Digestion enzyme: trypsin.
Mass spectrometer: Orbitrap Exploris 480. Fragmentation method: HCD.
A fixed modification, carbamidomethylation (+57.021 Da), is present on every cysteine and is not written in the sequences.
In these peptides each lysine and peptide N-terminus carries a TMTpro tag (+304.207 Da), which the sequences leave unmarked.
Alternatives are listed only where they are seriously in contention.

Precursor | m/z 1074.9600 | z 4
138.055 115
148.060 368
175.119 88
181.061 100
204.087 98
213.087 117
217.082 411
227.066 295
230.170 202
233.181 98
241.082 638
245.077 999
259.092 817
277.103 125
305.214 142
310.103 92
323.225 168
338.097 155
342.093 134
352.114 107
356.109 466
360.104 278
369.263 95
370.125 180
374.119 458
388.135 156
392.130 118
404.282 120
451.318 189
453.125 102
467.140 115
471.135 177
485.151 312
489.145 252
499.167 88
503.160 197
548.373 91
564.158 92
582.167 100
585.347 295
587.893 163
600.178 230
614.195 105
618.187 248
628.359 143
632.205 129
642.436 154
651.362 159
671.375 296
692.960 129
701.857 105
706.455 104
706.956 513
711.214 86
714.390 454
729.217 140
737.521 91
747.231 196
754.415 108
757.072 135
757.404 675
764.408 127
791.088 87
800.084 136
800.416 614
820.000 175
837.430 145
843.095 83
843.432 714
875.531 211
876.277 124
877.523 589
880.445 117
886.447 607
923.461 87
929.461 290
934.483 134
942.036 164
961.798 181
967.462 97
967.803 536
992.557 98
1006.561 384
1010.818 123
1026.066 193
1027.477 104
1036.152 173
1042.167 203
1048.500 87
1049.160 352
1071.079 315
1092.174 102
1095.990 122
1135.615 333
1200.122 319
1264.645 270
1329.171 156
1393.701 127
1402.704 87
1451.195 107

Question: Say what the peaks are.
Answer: 148.06 -> y1 | 277.10 -> y2 | 392.13 -> y3 | 737.52 -> b1 | 369.26 -> b1(2+) | 642.44 -> b3(2+) | 706.96 -> b4(2+) | 820.00 -> b6(2+) | 877.52 -> b7(2+) | 585.35 -> b7(3+) | 942.04 -> b8(2+) | 628.36 -> b8(3+) | 1006.56 -> b9(2+) | 671.38 -> b9(3+) | 1071.08 -> b10(2+) | 714.39 -> b10(3+) | 757.40 -> b11(3+) | 1200.12 -> b12(2+) | 800.42 -> b12(3+) | 1264.65 -> b13(2+) | 843.43 -> b13(3+) | 1329.17 -> b14(2+) | 886.45 -> b14(3+) | 929.46 -> b15(3+) | 1451.20 -> b16(2+) | 967.80 -> b16(3+) | 1010.82 -> b17(3+) | 1049.16 -> b18(3+) | 1092.17 -> b19(3+) | 259.09 -> y2-H2O | 374.12 -> y3-H2O | 503.16 -> y4-H2O | 618.19 -> y5-H2O | 747.23 -> y6-H2O | 876.28 -> y7-H2O | 217.08 -> internal-ED-CO | 227.07 -> internal-ED-H2O | 245.08 -> internal-ED | 342.09 -> internal-DED-H2O | 360.10 -> internal-DED | 370.13 -> internal-EEE-H2O | 388.14 -> internal-EEE | 489.15 -> internal-EDED | 305.21 -> intact tag

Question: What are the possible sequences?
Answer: KKNEPEDEEEEEEEEDEDEEEEDEDEE
Estimated confidence: 99%
Not ruled out: none

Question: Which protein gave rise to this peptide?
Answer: High mobility group protein B2 (HMGB2, P26583), residues 183 to 209.

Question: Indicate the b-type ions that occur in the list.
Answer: b1, b3, b4, b6, b7, b8, b9, b10, b11, b12, b13, b14, b15, b16, b17, b18 and b19.

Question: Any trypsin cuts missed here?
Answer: Yes, 2; the enzyme did not cut after K1 and K2.

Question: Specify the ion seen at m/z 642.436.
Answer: mz=642.436; ion=b3(2+); description=the first 3 residues (KKN), charge 2+